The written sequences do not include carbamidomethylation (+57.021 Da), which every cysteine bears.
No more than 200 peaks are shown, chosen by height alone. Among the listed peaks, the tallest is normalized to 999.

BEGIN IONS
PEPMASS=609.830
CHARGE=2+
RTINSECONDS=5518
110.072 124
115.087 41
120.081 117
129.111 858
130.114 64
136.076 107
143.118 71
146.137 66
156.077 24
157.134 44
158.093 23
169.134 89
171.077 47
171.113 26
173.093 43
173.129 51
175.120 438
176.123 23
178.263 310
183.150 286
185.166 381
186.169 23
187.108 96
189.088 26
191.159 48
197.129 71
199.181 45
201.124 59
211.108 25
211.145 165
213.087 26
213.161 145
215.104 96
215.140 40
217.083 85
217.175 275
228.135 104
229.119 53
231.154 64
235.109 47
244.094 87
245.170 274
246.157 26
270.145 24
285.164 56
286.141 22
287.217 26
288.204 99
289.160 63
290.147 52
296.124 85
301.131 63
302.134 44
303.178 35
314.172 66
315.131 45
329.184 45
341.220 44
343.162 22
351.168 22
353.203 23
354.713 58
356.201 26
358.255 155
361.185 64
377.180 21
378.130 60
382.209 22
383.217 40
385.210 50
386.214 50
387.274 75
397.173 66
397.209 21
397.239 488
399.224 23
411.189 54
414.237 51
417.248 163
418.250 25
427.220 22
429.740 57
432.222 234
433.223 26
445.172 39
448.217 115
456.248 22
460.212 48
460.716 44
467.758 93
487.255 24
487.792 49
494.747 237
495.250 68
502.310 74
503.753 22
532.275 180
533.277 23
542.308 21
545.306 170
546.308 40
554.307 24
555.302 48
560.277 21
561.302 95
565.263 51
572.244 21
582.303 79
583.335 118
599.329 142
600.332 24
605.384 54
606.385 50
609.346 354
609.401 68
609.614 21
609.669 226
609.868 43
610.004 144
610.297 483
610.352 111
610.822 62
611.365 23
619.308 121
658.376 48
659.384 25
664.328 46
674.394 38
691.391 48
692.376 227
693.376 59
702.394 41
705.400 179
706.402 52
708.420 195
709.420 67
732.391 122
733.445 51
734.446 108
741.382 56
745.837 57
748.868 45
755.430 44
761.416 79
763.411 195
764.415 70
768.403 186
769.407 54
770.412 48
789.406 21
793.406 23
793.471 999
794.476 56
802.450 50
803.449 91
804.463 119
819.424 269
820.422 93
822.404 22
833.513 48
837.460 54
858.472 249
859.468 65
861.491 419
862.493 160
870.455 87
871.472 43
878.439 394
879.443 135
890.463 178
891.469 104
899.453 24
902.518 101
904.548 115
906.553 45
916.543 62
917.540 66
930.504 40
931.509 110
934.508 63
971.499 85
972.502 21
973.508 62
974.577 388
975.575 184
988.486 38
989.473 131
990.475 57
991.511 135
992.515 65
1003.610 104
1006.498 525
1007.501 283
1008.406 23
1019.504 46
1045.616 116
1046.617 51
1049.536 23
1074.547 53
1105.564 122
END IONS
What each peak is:
- 120.081: F immonium
- 158.093: y1-NH3
- 175.120: y1
- 176.123: y1 isotope
- 185.166: a2
- 186.169: a2 isotope
- 213.161: b2
- 290.147: y2
- 315.131: internal QDA
- 341.220: b3
- 343.162: internal VQD
- 361.185: y3
- 382.209: y7 2+
- 432.222: y4
- 433.223: y4 isotope
- 456.248: b4
- 494.747: y9-H2O 2+
- 495.250: y9-H2O 2+ isotope
- 503.753: y9 2+
- 545.306: y5
- 546.308: y5 isotope
- 692.376: y6
- 693.376: y6 isotope
- 763.411: y7
- 764.415: y7 isotope
- 858.472: b8
- 859.468: b8 isotope
- 878.439: y8
- 879.443: y8 isotope
- 988.486: y9-H2O
- 989.473: y9-NH3
- 990.475: y9-NH3 isotope
- 1006.498: y9
- 1007.501: y9 isotope
- 1105.564: y10
Proposed peptides:
- IVQDAFIAADR [99%]
PTMs: none; Monoisotopic mass: 1217.6404 Da; Cleavages seen: 10 of 10; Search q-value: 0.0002; Protein match: Probable bacteriocin/lantibiotic ABC transporter, ATP-binding protein (RHE_PD00333, Q8KKR4); Residues: 442-452; Taxon: Rhizobium etli; Neutral mass: 1217.645 Da; Stretches of unproven order: none
Probable second peptide in the scan: GGLTASLSEVER/2 at m/z 609.82, with b3 228.135, b4 329.184, b6 487.255, y4 532.275, y5 619.308, y6 732.391, y7 819.424, y8 890.463, y9 991.511

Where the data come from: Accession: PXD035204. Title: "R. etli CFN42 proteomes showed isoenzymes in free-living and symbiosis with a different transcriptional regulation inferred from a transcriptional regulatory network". The sample is from Rhizobium etli CFN 42. The sample: strain: CFN42; material: bacteroids from root nodules; setting: symbiosis with Phaseolus vulgaris; time: 18 days post-inoculation. The digesting enzyme was trypsin. Mass spectrometer LTQ, fragmentation HCD.